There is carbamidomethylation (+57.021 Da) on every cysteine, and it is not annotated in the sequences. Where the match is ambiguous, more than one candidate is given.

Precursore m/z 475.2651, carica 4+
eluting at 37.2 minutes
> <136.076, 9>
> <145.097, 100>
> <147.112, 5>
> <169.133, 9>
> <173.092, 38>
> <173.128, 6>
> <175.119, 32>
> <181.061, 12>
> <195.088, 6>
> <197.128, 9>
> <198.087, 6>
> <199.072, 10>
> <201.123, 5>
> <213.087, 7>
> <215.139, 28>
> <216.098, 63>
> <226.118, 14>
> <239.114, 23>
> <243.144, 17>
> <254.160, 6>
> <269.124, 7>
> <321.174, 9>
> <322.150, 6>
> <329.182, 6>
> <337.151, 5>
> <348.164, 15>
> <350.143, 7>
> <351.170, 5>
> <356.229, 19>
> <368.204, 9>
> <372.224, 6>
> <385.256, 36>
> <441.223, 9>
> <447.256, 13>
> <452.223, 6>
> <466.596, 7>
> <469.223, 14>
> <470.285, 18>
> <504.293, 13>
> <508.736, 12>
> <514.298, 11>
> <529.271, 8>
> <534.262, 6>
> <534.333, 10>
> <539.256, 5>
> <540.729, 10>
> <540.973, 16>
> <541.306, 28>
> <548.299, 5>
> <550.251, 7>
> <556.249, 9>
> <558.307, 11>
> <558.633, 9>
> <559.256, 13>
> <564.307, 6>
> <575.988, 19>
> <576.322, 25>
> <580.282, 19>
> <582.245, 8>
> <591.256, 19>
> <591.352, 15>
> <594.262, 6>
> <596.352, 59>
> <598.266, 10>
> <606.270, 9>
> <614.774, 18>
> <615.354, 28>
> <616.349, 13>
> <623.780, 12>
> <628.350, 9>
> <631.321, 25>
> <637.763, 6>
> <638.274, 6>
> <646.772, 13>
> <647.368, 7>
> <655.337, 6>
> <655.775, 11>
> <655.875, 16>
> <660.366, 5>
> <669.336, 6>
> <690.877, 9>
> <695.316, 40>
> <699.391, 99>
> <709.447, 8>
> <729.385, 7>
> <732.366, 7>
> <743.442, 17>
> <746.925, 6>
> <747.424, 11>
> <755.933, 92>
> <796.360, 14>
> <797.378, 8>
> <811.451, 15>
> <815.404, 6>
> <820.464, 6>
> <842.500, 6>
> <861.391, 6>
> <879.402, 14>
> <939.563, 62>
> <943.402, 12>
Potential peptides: {"TASQLSENKPVKTEPLR": "firm, 99%"}
Elemental formula: C81H140N24O28; Explained intensity: 49%; Backbone bonds with an ion: 11 of 16; Protein: NK-tumor recognition protein (NKTR, P30414); Species: Homo sapiens
Matched peaks: 145.097 = a2, 169.133 = internal PV-CO, 173.092 = b2, 173.128 = internal LS-CO, 175.119 = y1, 197.128 = internal PV, 198.087 = internal SQ-H2O, 201.123 = internal LS, 216.098 = internal SQ, 243.144 = internal NK, 329.182 = internal SQL, 372.224 = y6++, 385.256 = y3, 466.596 = y12+++, 470.285 = y8++, 504.293 = y13+++, 514.298 = y4, 534.333 = y9++, 575.988 = y15+++, 576.322 = y15+++ isotope, 591.352 = y10++, 647.368 = y11-NH3++, 655.875 = y11++, 690.877 = y12-NH3++, 699.391 = y12++, 743.442 = y6, 746.925 = y13-H2O++, 747.424 = y13-NH3++, 755.933 = y13++, 811.451 = y14-NH3++, 939.563 = y8

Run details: Source organism: Homo sapiens. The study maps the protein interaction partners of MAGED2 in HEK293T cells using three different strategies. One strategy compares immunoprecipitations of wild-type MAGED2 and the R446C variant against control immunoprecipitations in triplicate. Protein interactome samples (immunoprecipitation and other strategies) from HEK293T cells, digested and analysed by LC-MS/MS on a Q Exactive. Recorded for this sample: strain: HEK293T; material: cells. Cleaved with trypsin. Fragmentation type: HCD.